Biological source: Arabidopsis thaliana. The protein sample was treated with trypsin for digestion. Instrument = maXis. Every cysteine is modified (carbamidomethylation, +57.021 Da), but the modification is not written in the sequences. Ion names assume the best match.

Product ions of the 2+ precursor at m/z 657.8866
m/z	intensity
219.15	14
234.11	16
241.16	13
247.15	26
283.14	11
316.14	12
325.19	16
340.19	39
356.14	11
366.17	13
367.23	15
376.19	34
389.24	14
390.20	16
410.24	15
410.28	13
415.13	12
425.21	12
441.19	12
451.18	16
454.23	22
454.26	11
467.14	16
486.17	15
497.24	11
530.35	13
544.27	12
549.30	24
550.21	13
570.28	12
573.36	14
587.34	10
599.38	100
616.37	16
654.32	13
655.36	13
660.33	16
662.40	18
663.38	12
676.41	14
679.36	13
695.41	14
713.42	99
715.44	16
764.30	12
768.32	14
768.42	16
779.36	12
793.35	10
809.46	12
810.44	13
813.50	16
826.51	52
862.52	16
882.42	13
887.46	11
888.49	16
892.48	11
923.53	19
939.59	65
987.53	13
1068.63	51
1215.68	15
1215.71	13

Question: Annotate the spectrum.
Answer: y3 +ELK = 389.24, y5 +PL = 599.38, y6 +N = 713.42, y7 +L = 826.51, y8 +L = 939.59, y9 +E = 1068.63, y10 +F = 1215.71, b2 +VF = 247.15, b3 +E = 376.19, y6-H2O = 695.41, y7-NH3 = 809.46, a2 = 219.15, LNP internal = 325.19, PLE internal = 340.19, NPLE internal = 454.23

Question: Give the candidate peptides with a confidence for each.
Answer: VFELLNPLELK
Certainty: very strong
Other possibilities: none in contention

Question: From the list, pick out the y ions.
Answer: y3, y5, y6, y7, y8, y9 and y10.